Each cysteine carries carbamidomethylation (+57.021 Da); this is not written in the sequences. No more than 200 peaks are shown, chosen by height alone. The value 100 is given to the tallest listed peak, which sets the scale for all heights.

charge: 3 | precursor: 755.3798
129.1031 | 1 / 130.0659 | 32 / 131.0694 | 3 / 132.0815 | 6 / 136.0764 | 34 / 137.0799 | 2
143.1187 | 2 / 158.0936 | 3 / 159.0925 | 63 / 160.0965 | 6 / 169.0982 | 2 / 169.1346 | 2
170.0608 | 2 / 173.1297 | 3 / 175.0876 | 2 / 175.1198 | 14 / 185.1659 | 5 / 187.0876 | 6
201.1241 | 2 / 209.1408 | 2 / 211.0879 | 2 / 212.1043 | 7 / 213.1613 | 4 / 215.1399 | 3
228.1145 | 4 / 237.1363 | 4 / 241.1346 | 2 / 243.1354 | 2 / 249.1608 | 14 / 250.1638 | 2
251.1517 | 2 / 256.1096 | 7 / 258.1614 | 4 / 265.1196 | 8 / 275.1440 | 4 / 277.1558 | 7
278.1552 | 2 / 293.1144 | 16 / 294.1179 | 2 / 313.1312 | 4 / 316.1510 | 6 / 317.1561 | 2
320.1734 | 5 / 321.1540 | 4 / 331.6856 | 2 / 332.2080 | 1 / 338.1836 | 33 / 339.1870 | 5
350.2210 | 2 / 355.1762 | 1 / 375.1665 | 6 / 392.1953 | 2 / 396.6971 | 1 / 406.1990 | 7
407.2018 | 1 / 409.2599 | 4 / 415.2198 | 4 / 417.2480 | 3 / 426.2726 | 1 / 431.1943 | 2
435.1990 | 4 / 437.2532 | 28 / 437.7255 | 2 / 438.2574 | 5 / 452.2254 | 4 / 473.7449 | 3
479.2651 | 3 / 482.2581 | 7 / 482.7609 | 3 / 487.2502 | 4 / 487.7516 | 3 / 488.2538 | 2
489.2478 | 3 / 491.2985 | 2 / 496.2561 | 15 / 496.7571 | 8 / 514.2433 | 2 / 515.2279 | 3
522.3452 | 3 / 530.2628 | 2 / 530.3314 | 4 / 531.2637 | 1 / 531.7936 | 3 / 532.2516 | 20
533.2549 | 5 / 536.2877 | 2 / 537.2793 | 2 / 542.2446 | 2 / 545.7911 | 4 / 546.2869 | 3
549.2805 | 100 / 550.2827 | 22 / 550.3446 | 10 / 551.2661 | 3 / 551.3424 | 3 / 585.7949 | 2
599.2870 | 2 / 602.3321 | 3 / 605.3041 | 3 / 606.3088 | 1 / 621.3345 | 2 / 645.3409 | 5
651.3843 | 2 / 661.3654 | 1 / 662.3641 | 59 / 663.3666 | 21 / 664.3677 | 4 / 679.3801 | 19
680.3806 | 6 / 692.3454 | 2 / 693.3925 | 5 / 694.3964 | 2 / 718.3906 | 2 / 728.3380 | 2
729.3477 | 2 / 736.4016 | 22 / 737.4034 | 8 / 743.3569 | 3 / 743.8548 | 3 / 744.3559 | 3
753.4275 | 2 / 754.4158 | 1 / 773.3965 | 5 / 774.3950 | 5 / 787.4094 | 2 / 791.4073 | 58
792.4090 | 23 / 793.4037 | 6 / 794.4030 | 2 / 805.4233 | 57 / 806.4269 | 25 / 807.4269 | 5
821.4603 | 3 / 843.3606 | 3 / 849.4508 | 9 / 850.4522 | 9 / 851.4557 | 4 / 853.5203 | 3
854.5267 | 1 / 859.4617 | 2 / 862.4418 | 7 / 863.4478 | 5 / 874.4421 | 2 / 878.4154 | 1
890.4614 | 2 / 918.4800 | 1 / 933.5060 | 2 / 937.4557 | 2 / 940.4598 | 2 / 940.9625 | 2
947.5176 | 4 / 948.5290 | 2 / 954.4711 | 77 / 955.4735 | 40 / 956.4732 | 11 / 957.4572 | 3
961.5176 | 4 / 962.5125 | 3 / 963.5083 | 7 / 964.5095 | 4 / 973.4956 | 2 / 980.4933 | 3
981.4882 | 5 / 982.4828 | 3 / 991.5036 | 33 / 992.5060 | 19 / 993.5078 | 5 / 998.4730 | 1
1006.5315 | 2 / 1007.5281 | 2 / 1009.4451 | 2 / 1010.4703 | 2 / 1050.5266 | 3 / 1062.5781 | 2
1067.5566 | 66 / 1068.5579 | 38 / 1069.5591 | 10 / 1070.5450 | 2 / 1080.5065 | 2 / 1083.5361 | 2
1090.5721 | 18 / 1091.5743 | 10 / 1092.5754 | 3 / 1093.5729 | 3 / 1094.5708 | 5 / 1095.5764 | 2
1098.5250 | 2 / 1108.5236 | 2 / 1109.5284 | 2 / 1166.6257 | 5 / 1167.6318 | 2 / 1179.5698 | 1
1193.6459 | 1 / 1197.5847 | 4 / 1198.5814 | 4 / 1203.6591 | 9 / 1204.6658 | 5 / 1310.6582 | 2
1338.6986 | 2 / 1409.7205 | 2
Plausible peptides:
* SLHVLEGCW[+15.9949]VLYELPNYR - 0.90
Mods: oxidation on W9 | Molecular formula: C104H154N26O29S | Calculated mass: 2263.1096 Da | Mass error: +3.5 ppm | Protein match: Gamma-crystallin C (CRYGC, P07315) | Observed mass: 2263.118 Da
Ion assignments:
| m/z | ion |
|---|---|
| 549.2805 | y4 |
| 954.4711 | y7 |
| 1067.5566 | y8 |
| 159.0925 | imm(W) |
| 662.3641 | y5 |
| 791.4073 | y6 |
| 955.4735 | y7 iso1 |
| 1068.5579 | y8 iso1 |
| 136.0764 | imm(Y) |
| 338.1836 | b3 |
| 437.2532 | b4 |
| 792.4090 | y6 iso1 |
| 550.2827 | y4 iso1 |
| 736.4016 | b7 |
| 663.3666 | y5 iso1 |
| 532.2516 | y4-NH3 |
| 679.3801 | b6 |
| 293.1144 | internal YE |
| 249.1608 | internal LY-CO |
| 175.1198 | y1 |
| 956.4732 | y7 iso2 |
| 1069.5591 | y8 iso2 |
| 737.4034 | b7 iso1 |
| 265.1196 | internal YE-CO |
| 212.1043 | internal PN |
| 277.1558 | internal LY |
| 406.1990 | internal LYE |
| 160.0965 | imm(W) iso1 |
| 375.1665 | internal PNY |
| 680.3806 | b6 iso1 |
| 438.2574 | b4 iso1 |
| 533.2549 | y4-NH3 iso1 |
| 1166.6257 | y9 |
| 645.3409 | y5-NH3 |
| 320.1734 | b3-H2O |
| 339.1870 | b3 iso1 |
| 774.3950 | y6-H2O iso1 |
| 773.3965 | y6-H2O |
| 185.1659 | internal VL-CO |
| 275.1440 | y4^2 |
| 435.1990 | y3-NH3 |
| 1197.5847 | b10 |
| 452.2254 | y3 |
| 237.1363 | internal HV |
| 409.2599 | a4 |
| 213.1613 | internal VL |
| 664.3677 | y5 iso2 |
| 1198.5814 | b10 iso1 |
| 321.1540 | y2-NH3 |
| 479.2651 | internal HVLE |
| 215.1399 | internal LE-CO |
| 173.1297 | a2 |
| 158.0936 | y1-NH3 |
| 1050.5266 | y8-NH3 |
| 137.0799 | imm(Y) iso1 |
| 1167.6318 | y9 iso1 |
| 350.2210 | internal LHV |
| 250.1638 | internal LY-CO iso1 |
| 201.1241 | b2 |
| 251.1517 | internal LH |
| 599.2870 | b10^2 |
| 718.3906 | b7-H2O |
| 651.3843 | a6 |
| 1080.5065 | b9-H2O |
| 294.1179 | internal YE iso1 |
| 1310.6582 | b11 |
| 209.1408 | internal HV-CO |
| 488.2538 | internal LPNY |
| 331.6856 | y5^2 |
| 243.1354 | internal LE |
| 407.2018 | internal LYE iso1 |
| 661.3654 | b6-H2O |
| 1179.5698 | b10-H2O |
| 878.4154 | b8-H2O |

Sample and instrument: This sample is of Homo sapiens origin. Recorded for this sample: material: lens fiber cells; extract: urea-insoluble fraction. Proteolytic enzyme: trypsin. These are HCD spectra acquired on Q Exactive.